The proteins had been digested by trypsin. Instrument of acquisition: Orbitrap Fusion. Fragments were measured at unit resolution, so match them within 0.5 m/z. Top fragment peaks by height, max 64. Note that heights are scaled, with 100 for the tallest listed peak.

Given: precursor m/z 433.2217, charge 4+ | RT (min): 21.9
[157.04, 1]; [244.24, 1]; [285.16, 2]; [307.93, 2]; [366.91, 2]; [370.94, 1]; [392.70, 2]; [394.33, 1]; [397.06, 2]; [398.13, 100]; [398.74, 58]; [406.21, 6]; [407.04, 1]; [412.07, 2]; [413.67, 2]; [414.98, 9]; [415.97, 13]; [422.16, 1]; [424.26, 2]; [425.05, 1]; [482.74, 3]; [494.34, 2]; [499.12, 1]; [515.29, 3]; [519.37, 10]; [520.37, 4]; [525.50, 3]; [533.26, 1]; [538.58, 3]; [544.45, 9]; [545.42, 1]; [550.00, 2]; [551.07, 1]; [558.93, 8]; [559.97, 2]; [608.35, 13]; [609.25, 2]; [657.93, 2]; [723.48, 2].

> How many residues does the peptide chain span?
The peptide has 15 residues.

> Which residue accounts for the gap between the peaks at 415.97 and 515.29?
The separation is 99.32, consistent with valine (V) at residue mass 99.07.

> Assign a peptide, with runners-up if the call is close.
VGQMVVEGHLHHC[+57.0215]VK (almost certain, 99%)

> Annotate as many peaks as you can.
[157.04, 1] none; [244.24, 1] none; [285.16, 2] none; [307.93, 2] none; [366.91, 2] none; [370.94, 1] none; [392.70, 2] none; [394.33, 1] none; [397.06, 2] none; [398.13, 100] b4-H2O; [398.74, 58] none; [406.21, 6] y3; [407.04, 1] y3 M+1; [412.07, 2] none; [413.67, 2] none; [414.98, 9] none; [415.97, 13] b4; [422.16, 1] none; [424.26, 2] none; [425.05, 1] none; [482.74, 3] y12^3; [494.34, 2] y8^2; [499.12, 1] none; [515.29, 3] b5; [519.37, 10] y13-H2O^3; [520.37, 4] none; [525.50, 3] none; [533.26, 1] none; [538.58, 3] none; [544.45, 9] y14^3; [545.42, 1] none; [550.00, 2] none; [551.07, 1] none; [558.93, 8] y9^2; [559.97, 2] none; [608.35, 13] y10^2; [609.25, 2] none; [657.93, 2] y11^2; [723.48, 2] none.

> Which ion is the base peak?
m/z 398.13, ion b4-H2O, the first 4 residues (VGQM), charge 1+ after loss of water.